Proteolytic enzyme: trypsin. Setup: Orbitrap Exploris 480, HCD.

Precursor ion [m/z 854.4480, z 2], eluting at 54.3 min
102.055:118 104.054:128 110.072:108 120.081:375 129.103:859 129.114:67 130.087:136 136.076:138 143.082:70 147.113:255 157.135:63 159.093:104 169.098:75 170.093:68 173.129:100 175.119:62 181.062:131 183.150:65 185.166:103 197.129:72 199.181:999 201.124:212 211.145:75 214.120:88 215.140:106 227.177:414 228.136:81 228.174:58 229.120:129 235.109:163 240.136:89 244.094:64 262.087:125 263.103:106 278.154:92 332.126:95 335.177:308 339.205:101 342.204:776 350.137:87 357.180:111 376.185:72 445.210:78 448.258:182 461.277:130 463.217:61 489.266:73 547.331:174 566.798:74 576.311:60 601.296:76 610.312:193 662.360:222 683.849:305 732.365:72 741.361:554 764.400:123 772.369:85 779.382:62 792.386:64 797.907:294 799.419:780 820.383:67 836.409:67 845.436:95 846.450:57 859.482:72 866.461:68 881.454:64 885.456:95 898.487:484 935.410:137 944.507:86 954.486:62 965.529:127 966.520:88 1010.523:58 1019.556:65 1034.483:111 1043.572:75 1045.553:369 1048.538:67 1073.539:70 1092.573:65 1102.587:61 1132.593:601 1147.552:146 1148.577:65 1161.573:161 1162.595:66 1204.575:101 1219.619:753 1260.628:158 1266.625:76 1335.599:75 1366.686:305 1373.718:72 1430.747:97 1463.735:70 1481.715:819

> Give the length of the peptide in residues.
Peptide length = 15 residues.

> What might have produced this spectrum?
IIDFSSFVHDVLGMK (99%)

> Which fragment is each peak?
  199.181 a2
  129.103 y1-H2O
  1481.715 y13
  799.419 y7
  342.204 b3
  1219.619 y11
  1132.593 y10
  741.361 y13++
  898.487 y8
  227.177 b2
  120.081 F immonium
  1045.553 y9
  335.177 y3
  683.849 y12++
  1366.686 y12
  797.907 y14++
  147.113 y1
  662.360 y6
  201.124 int(ID-CO)
  610.312 y11++
  448.258 y4
  547.331 y5
  235.109 int(FS)
  1161.573 b10
  1260.628 b11
  130.087 y1-NH3
  461.277 a4
  229.120 int(ID)
  104.054 M immonium
  110.072 H immonium
  263.103 int(DF)
  1430.747 b13
  845.436 precursor-H2O++
  332.126 int(DFS-H2O)
  278.154 y2
  350.137 int(DFS)
  566.798 y10++
  489.266 b4
  1373.718 b12
  732.365 y13-H2O++
  792.386 b7-H2O
  881.454 y8-NH3
  576.311 b5

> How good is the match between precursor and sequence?
Compared with the calculated m/z (854.4424), the error amounts to +6.6 ppm.